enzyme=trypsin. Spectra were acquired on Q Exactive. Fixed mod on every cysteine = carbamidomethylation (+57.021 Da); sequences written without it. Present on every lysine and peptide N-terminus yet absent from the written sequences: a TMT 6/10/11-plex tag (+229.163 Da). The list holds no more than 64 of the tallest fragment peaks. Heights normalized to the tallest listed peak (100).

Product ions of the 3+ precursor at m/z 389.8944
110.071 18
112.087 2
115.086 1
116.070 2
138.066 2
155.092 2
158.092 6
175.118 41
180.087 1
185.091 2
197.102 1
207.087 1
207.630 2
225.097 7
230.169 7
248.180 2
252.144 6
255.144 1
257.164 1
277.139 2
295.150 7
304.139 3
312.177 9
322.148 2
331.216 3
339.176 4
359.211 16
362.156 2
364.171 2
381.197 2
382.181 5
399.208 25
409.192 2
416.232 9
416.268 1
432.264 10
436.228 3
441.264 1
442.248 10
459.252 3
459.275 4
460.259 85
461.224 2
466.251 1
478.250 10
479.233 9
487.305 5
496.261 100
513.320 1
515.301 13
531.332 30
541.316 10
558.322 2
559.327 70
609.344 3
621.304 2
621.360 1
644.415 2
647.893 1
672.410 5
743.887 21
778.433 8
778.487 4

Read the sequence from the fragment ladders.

The 3+ precursor ion, m/z 389.8944, has neutral mass 1166.661 Da.

Take water plus a proton (19.018) as the start and read the y series from the C-terminus:
y1 175.118: +156.100 = R
y2 312.177: +137.059 = H
y3 399.208: +87.031 = S
y4 496.261: +97.053 = P
y5 609.344: +113.083 = L/I
Gap between the last y ion and the whole peptide (MH+): 558.32 = an unresolved gap

Reading the b ions from the N-terminus, with a proton (1.007) as the start:
b1 359.211: +358.204 = E with the terminal +229.16
b2 460.259: +101.048 = T
b3 559.327: +99.068 = V
b4 672.410: +113.083 = L/I

Answer: the peptide is ETVIPSHR, with calculated mass 1166.661 Da. The masses do not tell L from I, so that choice is not read from the ladders.

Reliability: near certain, 99%
Assigned peaks:
* 110.071 = imm. H
* 112.087 = imm. R-NH3
* 158.092 = y(1)-NH3
* 175.118 = y(1)
* 185.091 = PS internal
* 197.102 = SH-CO internal
* 207.087 = SH-H2O internal
* 225.097 = SH internal
* 230.169 = cleaved tag
* 295.150 = y(2)-NH3
* 304.139 = PSH-H2O internal
* 312.177 = y(2)
* 322.148 = PSH internal
* 331.216 = a(1)
* 359.211 = b(1)
* 381.197 = y(3)-H2O
* 382.181 = y(3)-NH3
* 399.208 = y(3)
* 432.264 = a(2)
* 442.248 = b(2)-H2O
* 460.259 = b(2)
* 478.250 = y(4)-H2O
* 479.233 = y(4)-NH3
* 496.261 = y(4)
* 531.332 = a(3)
* 541.316 = b(3)-H2O
* 559.327 = b(3)
* 609.344 = y(5)
* 644.415 = a(4)
* 672.410 = b(4)